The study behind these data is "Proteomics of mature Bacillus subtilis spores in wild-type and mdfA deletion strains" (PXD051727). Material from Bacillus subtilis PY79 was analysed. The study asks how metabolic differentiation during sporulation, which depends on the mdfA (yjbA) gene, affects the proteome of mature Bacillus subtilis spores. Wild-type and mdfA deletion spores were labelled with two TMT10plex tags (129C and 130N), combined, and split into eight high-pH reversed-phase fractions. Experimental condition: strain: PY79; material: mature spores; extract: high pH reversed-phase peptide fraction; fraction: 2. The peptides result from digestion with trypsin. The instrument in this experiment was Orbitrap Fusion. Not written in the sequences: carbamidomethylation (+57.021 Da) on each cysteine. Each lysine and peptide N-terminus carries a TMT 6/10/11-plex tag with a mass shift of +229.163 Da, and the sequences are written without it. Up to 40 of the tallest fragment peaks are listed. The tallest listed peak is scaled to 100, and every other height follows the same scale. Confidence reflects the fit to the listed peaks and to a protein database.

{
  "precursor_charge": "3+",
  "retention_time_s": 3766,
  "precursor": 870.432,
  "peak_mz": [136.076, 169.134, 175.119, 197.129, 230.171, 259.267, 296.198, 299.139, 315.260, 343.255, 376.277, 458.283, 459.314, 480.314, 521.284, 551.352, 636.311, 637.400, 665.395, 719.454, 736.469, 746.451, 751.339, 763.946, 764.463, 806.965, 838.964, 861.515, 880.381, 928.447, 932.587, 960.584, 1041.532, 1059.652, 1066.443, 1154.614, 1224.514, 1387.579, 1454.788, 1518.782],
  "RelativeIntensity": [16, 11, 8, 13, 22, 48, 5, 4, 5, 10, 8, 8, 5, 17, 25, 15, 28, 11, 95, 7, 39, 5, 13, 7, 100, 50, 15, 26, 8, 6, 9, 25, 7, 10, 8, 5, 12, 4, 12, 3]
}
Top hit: IHANVPVVYYGTGEEN(deam)DFQAR, 99%
Mods: deamidation on N16 | Share of listed intensity explained: 74% | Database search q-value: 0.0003 | Residues whose order the peaks leave open: G11-T12, G13-E14, F18-A20
Marked peaks: imm Y at 136.08; int. VP-CO at 169.13; y(1) at 175.12; int. VP at 197.13; whole tag at 230.17; int. VPV at 296.20; a(1) at 315.26; b(1) at 343.26; b(2) at 480.31; y(4) at 521.28; b(3) at 551.35; y(5) at 636.31; a(4) at 637.40; b(4) at 665.40; a(5) at 736.47; b(5)-H2O at 746.45; y(6) at 751.34; b(5) at 764.46; b(6) at 861.52; y(7) at 880.38; a(7) at 932.59; b(7) at 960.58; b(8) at 1059.65; y(9) at 1066.44; y(11) at 1224.51; y(12) at 1387.58